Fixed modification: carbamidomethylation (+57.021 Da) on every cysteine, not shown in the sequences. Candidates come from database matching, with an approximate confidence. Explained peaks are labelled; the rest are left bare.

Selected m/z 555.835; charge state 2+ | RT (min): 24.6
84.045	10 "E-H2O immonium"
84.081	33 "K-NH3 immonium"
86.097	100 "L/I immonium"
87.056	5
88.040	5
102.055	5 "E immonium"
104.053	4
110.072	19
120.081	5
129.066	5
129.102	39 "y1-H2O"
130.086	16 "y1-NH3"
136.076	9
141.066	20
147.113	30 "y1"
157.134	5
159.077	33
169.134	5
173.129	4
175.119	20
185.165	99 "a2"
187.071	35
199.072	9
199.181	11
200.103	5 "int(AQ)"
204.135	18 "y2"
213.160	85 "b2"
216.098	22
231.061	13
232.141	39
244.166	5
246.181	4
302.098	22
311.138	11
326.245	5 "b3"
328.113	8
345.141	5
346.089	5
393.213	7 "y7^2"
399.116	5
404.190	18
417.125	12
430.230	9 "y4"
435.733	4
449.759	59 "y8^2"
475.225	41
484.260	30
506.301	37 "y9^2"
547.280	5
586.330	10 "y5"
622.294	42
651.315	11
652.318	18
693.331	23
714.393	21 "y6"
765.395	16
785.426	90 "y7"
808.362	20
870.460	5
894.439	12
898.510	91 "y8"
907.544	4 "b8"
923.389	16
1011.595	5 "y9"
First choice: VLIAQRPEGK (confidence 0.99)
PTMs: none
Intensity explained: 56%
Likely co-fragmented peptide: ADDDAFAGDGR (2+, m/z 555.23): y1 = 175.119; b2 = 187.071; y2 = 232.141; b3 = 302.098; y4 = 404.190; b4 = 417.125; y5 = 475.225; y6 = 622.294; y7 = 693.331; y8 = 808.362; y9 = 923.389

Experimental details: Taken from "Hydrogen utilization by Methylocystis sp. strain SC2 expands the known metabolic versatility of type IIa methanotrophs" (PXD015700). Species of origin: Methylocystis hydrogenophila. Conditions of this sample: strain: SC2; material: cells. Proteolysis: trypsin. Run on Q Exactive.